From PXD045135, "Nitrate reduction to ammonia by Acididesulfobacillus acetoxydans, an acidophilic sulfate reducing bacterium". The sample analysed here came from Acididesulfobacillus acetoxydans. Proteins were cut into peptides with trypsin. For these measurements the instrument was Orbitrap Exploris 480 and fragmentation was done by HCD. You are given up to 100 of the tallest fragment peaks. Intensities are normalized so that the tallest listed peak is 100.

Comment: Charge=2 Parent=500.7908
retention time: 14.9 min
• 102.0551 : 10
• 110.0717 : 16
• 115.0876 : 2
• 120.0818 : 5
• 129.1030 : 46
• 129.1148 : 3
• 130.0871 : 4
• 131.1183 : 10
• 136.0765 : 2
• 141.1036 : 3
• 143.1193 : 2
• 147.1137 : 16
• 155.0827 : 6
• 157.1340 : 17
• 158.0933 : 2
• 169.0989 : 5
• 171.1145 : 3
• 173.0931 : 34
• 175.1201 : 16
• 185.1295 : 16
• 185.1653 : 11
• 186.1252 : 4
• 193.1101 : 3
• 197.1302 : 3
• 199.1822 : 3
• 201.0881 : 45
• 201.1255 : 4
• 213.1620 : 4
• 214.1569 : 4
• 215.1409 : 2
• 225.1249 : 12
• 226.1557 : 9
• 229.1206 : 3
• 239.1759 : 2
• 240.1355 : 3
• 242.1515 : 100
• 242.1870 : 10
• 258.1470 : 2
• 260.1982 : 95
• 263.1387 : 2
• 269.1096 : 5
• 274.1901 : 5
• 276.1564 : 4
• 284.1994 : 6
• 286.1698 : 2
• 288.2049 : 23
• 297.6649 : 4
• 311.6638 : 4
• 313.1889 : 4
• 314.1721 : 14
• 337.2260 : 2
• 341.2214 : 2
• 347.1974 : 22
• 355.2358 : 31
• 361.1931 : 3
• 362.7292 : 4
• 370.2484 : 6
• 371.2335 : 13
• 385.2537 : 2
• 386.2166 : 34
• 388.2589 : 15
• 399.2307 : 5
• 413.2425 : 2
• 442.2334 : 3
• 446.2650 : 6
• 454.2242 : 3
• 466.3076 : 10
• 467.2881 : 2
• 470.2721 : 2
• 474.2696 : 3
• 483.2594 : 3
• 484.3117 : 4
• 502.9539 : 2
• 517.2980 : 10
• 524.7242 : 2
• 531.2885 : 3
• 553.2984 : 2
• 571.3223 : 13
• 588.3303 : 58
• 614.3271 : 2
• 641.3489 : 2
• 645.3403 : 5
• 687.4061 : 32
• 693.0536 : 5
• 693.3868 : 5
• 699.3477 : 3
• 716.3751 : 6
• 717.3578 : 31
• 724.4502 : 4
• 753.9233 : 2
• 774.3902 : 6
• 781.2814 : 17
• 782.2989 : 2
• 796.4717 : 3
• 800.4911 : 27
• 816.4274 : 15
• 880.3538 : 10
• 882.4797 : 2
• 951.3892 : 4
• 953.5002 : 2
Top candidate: AELVAAVAEK, 99%
Modified residues: none
Elemental formula: C44H77N11O15
Monoisotopic mass: 999.5601 Da
Intensity explained: 39%
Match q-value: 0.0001
Protein's organism: Acididesulfobacillus acetoxydans
Observed mass: 999.567 Da
Peaks accounted for: y1 +K at 147.1137, y2 +E at 276.1564, y3 +A at 347.1974, y4 +V at 446.2650, y5 +A at 517.2980, y7 +VA at 687.4061, y8 +L at 800.4911, b2 +AE at 201.0881, b3 +L at 314.1721, b4 +V at 413.2425, y1-H2O at 129.1030, y1-NH3 at 130.0871, y2-H2O at 258.1470, a2 at 173.0931, internal-VAA at 242.1515, internal-LVA at 284.1994, internal-AAVA at 313.1889, internal-VAAV at 341.2214, internal-LVAA at 355.2358, Imm-E at 102.0551